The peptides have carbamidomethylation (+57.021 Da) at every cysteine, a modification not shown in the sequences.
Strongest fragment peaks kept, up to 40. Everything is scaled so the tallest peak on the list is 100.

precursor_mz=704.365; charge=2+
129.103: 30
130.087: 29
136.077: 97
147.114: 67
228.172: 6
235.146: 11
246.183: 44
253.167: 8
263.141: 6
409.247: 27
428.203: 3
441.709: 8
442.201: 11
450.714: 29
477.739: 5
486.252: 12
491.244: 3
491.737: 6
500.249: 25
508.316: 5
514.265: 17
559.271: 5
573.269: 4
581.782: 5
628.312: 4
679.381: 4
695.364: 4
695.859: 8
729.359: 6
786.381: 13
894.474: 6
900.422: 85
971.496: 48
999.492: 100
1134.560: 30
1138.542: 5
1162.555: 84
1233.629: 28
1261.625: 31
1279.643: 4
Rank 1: IREDNTGNVYVK, very high, 99%
Modifications: none | Calculated monoisotopic mass: 1406.7154 Da | Bonds covered: 9 of 11 | Protein: Kinesin-like protein KIF20B isoform X1 (LOC113499871, A0A7E5W7P1) | Protein positions: 272-283
Interpreted peaks: 129.10 (y1-H2O) | 130.09 (y1-NH3) | 136.08 (immonium Y) | 147.11 (y1) | 228.17 (y2-H2O) | 235.15 (internal VY-CO) | 246.18 (y2) | 253.17 (b2-NH3) | 263.14 (internal VY) | 409.25 (y3) | 441.71 (b8-H2O^2+) | 442.20 (b8-NH3^2+) | 450.71 (b8^2+) | 491.24 (b9-H2O^2+) | 491.74 (b9-NH3^2+) | 500.25 (b9^2+) | 508.32 (y4) | 514.27 (b4) | 573.27 (b10-NH3^2+) | 581.78 (b10^2+) | 628.31 (b5) | 679.38 (y6) | 695.36 (precursor-H2O^2+) | 695.86 (precursor-NH3^2+) | 729.36 (b6) | 786.38 (b7) | 894.47 (y8) | 900.42 (b8) | 971.50 (a9) | 999.49 (b9) | 1134.56 (a10) | 1138.54 (y10) | 1162.56 (b10) | 1233.63 (a11) | 1261.63 (b11)

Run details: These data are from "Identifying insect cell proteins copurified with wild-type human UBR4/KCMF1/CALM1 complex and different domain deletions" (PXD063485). Sample organism: Trichoplusia ni. The sample: strain: High Five cells; material: purified recombinant human UBR4/KCMF1/CALM1 complex with copurified insect proteins; extract: HisTrap affinity and size-exclusion purification. The protease here was trypsin. Data were collected with HCD fragmentation on Orbitrap Exploris 480.